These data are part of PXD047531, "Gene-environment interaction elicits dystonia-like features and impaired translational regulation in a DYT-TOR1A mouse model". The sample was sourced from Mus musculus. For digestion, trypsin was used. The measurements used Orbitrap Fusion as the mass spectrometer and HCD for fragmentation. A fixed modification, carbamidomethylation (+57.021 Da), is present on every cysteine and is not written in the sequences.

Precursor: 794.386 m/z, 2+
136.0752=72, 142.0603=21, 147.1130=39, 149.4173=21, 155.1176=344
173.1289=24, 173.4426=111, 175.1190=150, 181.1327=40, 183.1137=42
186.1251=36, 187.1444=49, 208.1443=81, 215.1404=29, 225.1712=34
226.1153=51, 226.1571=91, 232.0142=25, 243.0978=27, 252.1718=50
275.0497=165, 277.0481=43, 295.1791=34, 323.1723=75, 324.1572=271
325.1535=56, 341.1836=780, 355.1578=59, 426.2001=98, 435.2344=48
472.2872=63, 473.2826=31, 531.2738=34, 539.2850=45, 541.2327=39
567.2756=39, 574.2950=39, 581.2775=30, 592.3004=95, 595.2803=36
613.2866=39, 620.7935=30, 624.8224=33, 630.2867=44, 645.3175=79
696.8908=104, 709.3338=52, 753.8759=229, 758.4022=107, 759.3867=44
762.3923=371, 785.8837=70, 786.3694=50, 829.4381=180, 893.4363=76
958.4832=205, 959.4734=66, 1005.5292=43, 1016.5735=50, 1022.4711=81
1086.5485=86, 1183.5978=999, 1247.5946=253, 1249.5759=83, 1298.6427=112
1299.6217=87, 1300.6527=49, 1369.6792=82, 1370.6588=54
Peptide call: [Delta:H(2)C(2)]-KADPQEAINCLM[Oxidation]R, 90%
Explained intensity: 63% | Bond coverage: 8 of 12 | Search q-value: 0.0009 | Protein match: Alpha-soluble NSF attachment protein (Napa, Q9DB05) | Location: 94-106 | Species: Mus musculus | Measured neutral mass: 1586.757 Da
Peak labels: {"175.1190": "y1", "435.2344": "y3", "595.2803": "y4", "893.4363": "y7", "1022.4711": "y8", "1247.5946": "y10", "155.1176": "b1", "226.1571": "b2", "341.1836": "b3", "531.2738": "y4-64", "645.3175": "y5-64", "758.4022": "y6-64", "829.4381": "y7-64", "958.4832": "y8-64", "1183.5978": "y10-64", "208.1443": "b2-18", "323.1723": "b3-18", "324.1572": "b3-17", "1249.5759": "b11-17", "762.3923": "parent-64^2", "785.8837": "parent-17^2", "426.2001": "internal-PQEA", "539.2850": "internal-PQEAI"}